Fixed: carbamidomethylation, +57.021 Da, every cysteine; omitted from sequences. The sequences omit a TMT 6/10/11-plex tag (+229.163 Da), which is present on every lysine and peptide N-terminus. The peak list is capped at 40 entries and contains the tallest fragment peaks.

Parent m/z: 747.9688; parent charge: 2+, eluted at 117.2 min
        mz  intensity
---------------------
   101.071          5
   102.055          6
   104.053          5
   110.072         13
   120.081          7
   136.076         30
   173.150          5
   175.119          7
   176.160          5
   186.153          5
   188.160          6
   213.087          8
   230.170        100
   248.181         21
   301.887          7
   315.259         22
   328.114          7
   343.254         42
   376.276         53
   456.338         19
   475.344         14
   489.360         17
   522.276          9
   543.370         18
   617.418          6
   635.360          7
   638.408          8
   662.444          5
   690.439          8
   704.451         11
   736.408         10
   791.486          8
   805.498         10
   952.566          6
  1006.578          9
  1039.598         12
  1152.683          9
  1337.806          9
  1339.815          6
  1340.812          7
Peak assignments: imm Q 101.071 | imm F 120.081 | tag ion 230.170 | a1 315.259 | b1 343.254 | y1 376.276 | b2 456.338 | y2 489.360 | b3 543.370 | y3 617.418 | a4 662.444 | b4 690.439 | y4 704.451 | b5 791.486 | y5 805.498 | y6 952.566 | b7 1006.578 | y7 1039.598 | y8 1152.683
Proposed sequence: LLSFTSQLK
Conf.: confident
Could also be: n/a
Modified residues: only the fixed ones
Precursor mass error: +0.5 ppm
Intensity explained: 65%
Bonds covered: 8 of 8
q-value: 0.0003
Source protein: Solute carrier family 12 member 7 (Slc12a7, Q9WVL3)
Taxon: Mus musculus
Observed mass: 1493.923 Da
Residues the ladder does not order: none

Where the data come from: Species sampled: Mus musculus. The enzyme used for digestion was trypsin. Fragmentation was carried out by HCD, with Q Exactive HF as the instrument.